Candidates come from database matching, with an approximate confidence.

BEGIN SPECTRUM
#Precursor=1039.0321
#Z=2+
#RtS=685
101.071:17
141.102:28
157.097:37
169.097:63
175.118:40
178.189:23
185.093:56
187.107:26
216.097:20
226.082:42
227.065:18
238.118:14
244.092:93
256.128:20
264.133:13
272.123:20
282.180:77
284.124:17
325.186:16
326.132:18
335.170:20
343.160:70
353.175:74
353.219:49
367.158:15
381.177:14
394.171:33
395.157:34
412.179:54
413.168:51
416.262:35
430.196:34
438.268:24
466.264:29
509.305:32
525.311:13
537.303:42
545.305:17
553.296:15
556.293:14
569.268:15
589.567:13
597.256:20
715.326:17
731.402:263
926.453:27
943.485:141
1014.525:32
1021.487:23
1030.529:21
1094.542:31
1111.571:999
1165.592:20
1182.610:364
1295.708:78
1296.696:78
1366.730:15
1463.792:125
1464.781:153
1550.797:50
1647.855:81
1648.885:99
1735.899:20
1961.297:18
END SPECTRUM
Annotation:
- 175.118: y1 +R
- 416.262: y3 +QL
- 545.305: y4 +E
- 731.402: y6 +SV
- 943.485: y8 +PD
- 1014.525: y9 +A
- 1111.571: y10 +P
- 556.293: y10^2+
- 1182.610: y11 +A
- 1295.708: y12 +L
- 1366.730: y13 +A
- 1463.792: y14 +P
- 1550.797: y15 +S
- 1647.855: y16 +P
- 244.092: b2 +QD
- 343.160: b3 +V
- 430.196: b4 +S
- 926.453: y8-NH3
- 1094.542: y10-NH3
- 1165.592: y11-NH3
- 226.082: b2-H2O
- 227.065: b2-NH3
- 326.132: b3-NH3
- 412.179: b4-H2O
- 413.168: b4-NH3
- 597.256: b6-NH3
- 101.071: a1
- 216.097: a2
- 1030.529: precursor-NH3^2+
- 141.102: internal PA-CO
- 157.097: internal SP-CO
- 169.097: internal PA
- 185.093: internal SP
- 187.107: internal VS
- 238.118: internal SPA-H2O
- 256.128: internal SPA
- 272.123: internal SPS
- 282.180: internal PAL
- 284.124: internal APD
- 353.219: internal PALA
- 381.177: internal PAPD
- 466.264: internal PSPAL
- 537.303: internal PSPALA
Interpretation: QDVSPSPALAPAPDSVEQLR
Estimated confidence: 99%
Molecular formula: C89H145N25O32
Theoretical neutral mass: 2076.0487 Da
Measured neutral mass: 2076.050 Da
Order taken from the database: Q1-D2, P13-D14, S15-V16, Q18-L19

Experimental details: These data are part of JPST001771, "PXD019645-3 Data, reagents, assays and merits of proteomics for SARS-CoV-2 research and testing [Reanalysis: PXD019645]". Sample conditions: material: cells. Digestion of the proteins employed trypsin. The instrument used was Orbitrap Fusion Lumos.